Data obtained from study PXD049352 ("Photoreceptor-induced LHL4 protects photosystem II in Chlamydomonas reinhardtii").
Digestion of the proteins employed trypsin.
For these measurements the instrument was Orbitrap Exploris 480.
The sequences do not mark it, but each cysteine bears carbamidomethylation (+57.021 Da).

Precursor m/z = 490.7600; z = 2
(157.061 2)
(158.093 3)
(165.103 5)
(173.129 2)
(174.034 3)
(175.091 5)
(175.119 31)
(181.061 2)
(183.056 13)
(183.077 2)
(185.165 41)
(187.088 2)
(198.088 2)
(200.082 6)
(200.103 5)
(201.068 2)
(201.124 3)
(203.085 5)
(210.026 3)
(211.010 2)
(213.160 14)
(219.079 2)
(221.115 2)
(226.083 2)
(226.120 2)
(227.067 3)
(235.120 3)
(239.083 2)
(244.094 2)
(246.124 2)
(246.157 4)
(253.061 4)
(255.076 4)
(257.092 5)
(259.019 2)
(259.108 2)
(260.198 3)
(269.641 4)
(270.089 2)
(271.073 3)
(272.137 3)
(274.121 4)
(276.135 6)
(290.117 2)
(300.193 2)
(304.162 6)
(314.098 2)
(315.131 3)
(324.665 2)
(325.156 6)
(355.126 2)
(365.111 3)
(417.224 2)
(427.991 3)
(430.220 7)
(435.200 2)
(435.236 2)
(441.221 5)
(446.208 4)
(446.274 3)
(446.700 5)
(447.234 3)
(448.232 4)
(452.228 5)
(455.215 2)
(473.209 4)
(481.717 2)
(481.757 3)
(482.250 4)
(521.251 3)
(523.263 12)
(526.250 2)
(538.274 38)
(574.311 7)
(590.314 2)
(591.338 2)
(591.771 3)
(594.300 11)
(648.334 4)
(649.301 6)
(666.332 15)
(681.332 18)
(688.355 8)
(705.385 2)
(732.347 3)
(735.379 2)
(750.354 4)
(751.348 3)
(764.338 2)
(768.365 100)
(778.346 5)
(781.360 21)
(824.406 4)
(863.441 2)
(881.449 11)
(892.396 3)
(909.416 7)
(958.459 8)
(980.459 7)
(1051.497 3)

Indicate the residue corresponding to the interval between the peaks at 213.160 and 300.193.
The observed gap, 87.033, agrees with the residue mass of serine (S), 87.032.

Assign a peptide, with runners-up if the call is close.
- VLSSAAYNR (confidence 99%)

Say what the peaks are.
158.093 -> y1-NH3 | 173.129 -> int(LS-CO) | 175.119 -> y1 | 185.165 -> a2 | 201.124 -> int(LS) | 213.160 -> b2 | 272.137 -> y2-NH3 | 300.193 -> b3 | 435.200 -> y3-NH3 | 452.228 -> y3 | 481.757 -> prec-H2O^2+ | 482.250 -> prec-NH3^2+ | 523.263 -> y4 | 594.300 -> y5 | 681.332 -> y6 | 750.354 -> y7-H2O | 768.365 -> y7 | 863.441 -> y8-H2O | 881.449 -> y8

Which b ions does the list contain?
b2 and b3.

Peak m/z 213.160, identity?
m/z 213.160 corresponds to b2, i.e. the first 2 residues (VL), charge 1+.

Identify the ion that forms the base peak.
At m/z 768.365: y7, corresponding to the last 7 residues (SSAAYNR), charge 1+.